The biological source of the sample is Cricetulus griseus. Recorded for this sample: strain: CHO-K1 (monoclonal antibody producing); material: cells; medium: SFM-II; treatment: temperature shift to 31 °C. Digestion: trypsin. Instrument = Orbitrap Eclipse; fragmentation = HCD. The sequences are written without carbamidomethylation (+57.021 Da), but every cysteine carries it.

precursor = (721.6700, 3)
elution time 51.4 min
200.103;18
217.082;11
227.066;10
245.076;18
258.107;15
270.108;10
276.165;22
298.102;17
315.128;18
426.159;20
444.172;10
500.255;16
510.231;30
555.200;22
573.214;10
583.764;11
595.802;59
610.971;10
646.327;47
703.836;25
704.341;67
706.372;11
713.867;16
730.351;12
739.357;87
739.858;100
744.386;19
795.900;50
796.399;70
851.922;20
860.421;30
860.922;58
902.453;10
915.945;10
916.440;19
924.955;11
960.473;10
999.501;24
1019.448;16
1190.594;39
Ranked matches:
1. EDAQEIADTPSGDKTSLETR, probability 0.90
PTMs: none
Monoisotopic mass: 2161.9975 Da
Error: -4.3 ppm
Share of listed intensity explained: 75%
From protein: Annexin (Anxa6, A0A8C2LPV3)
Residues: 521-540
Species: Cricetulus griseus
Observed mass: 2161.988 Da
Stretches of unproven order: E1-D2, A3-Q4, P10-K14, T15-E18, T19-R20
Explained peaks:
* 276.17 = y2
* 706.37 = y6
* 1190.59 = y11
* 595.80 = y11(2+)
* 646.33 = y12(2+)
* 703.84 = y13(2+)
* 739.36 = y14(2+)
* 795.90 = y15(2+)
* 860.42 = y16(2+)
* 245.08 = b2
* 444.17 = b4
* 573.21 = b5
* 730.35 = y14-18(2+)
* 915.95 = y17-17(2+)
* 227.07 = b2-18
* 298.10 = b3-18
* 426.16 = b4-18
* 555.20 = b5-18
* 217.08 = a2
* 200.10 = AQ internal
* 258.11 = QE internal
* 315.13 = DAQ internal
* 739.86 = y14(2+) M+1
* 796.40 = y15(2+) M+1
* 860.92 = y16(2+) M+1
* 916.44 = y17-17(2+) M+1